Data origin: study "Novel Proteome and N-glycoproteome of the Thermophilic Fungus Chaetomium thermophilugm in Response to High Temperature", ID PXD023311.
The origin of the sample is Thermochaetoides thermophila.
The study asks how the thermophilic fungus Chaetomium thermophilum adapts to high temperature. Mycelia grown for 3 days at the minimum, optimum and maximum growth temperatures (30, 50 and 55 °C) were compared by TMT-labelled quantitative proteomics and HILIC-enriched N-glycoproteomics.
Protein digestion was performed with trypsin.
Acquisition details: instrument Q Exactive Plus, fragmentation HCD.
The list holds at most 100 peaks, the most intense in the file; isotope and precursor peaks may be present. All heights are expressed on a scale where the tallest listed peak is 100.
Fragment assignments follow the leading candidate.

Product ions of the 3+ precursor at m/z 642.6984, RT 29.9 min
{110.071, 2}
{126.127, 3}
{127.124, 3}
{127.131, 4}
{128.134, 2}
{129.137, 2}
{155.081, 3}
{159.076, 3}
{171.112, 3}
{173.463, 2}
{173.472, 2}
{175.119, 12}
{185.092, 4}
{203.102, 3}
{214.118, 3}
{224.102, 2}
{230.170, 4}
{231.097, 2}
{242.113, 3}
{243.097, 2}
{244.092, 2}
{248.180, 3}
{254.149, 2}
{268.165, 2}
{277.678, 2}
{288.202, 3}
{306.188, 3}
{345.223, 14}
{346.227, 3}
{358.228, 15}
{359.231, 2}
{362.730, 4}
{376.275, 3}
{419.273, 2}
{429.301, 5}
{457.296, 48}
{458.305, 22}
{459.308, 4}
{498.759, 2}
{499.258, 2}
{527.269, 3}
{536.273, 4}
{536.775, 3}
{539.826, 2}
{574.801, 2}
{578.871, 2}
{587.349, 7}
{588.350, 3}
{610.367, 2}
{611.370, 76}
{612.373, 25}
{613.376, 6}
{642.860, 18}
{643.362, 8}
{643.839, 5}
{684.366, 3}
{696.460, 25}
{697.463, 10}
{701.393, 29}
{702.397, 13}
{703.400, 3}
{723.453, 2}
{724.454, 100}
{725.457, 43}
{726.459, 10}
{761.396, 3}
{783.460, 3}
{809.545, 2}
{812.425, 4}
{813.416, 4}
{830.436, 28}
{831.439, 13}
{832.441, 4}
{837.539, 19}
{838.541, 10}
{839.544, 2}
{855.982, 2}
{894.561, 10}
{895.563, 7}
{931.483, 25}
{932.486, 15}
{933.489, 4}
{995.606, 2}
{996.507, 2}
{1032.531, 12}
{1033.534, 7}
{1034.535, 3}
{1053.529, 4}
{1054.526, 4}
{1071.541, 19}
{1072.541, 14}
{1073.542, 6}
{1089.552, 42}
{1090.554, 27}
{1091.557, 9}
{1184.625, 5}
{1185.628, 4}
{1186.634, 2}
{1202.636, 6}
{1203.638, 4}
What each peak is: y1 +R (175.12); y2 +L (288.20); y3 +G (345.22); y5 +EL (587.35); y6 +N (701.39); y7 +E (830.44); y8 +T (931.48); y9 +T (1032.53); y10 +G (1089.55); y11 +L (1202.64); b1 +(tmt)-Q (358.23); b2 +V (457.30); b4 +PG (611.37); b5 +L (724.45); b6 +L (837.54); b7 +G (894.56); b8 +T (995.61); y6-NH3 (684.37); y7-H2O (812.43); y7-NH3 (813.42); y10-H2O (1071.54); y10-H2O++ (536.27); y11-H2O (1184.63); a2 (429.30); a5 (696.46); a6 (809.55); int PG (155.08); int GT (159.08); int GL (171.11); int TT-H2O (185.09); int TT (203.10); int TE (231.10); int EN (244.09); int VPG (254.15); int PGL (268.17); tag ion (230.17); tag reporter (126.13); tag reporter (127.12); tag reporter (127.13); tag reporter (128.13); tag reporter (129.14); y3 M+1 (346.23); b1 M+1 (359.23); y10-H2O++ M+1 (536.78); y5 M+1 (588.35); b4 M+1 (612.37); b4 M+2 (613.38); a5 M+1 (697.46); y6 M+1 (702.40); y6 M+2 (703.40); b5 M+1 (725.46); b5 M+2 (726.46); y7 M+1 (831.44); y7 M+2 (832.44); b6 M+1 (838.54); b6 M+2 (839.54); b7 M+1 (895.56); y8 M+1 (932.49); y8 M+2 (933.49); y9 M+1 (1033.53); y9 M+2 (1034.54); y10-H2O M+1 (1072.54); y10-H2O M+2 (1073.54); y10 M+1 (1090.55); y10 M+2 (1091.56); y11-H2O M+1 (1185.63); y11-H2O M+2 (1186.63); y11 M+1 (1203.64)
Best match: (tmt)-QVPGLLGTTENELGLR (secure, 99%)
Mods: a TMT 6/10/11-plex tag on the N-terminus | Calculated monoisotopic mass: 1925.0785 Da | Share of listed intensity explained: 86% | Protein: Formate dehydrogenase (FDH, G0SGU4) | Neutral mass: 1925.073 Da | Order not shown by the fragments: P3-G4, E12-L13